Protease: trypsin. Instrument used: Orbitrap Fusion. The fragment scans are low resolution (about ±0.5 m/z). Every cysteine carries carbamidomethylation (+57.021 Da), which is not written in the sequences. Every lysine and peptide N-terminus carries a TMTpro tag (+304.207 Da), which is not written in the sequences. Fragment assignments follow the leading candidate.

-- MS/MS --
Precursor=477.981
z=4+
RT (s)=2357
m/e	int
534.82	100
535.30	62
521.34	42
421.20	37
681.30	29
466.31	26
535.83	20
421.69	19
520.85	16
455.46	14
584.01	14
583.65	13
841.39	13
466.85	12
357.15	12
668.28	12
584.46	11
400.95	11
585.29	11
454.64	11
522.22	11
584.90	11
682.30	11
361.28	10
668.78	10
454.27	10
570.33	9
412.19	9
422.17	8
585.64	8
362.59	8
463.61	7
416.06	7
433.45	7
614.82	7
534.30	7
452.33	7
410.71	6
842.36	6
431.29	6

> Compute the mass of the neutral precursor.
Evaluating 4 × (m/z − 1.00728) gives 1907.895 Da.

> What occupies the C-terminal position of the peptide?
R = arginine.

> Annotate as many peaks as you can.
ion	m/z
y3 +SVR	361.28
y4 +C	521.34
y5 +C	681.30
y6 +C	841.39
y6++	421.20
y10++	668.28
b5++	466.31
b6++ +H	534.82
b7++ +C	614.82
y4 isotope	522.22
y5 isotope	682.30
y6 isotope	842.36

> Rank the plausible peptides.
* IRPMEHCCCSVR | near certain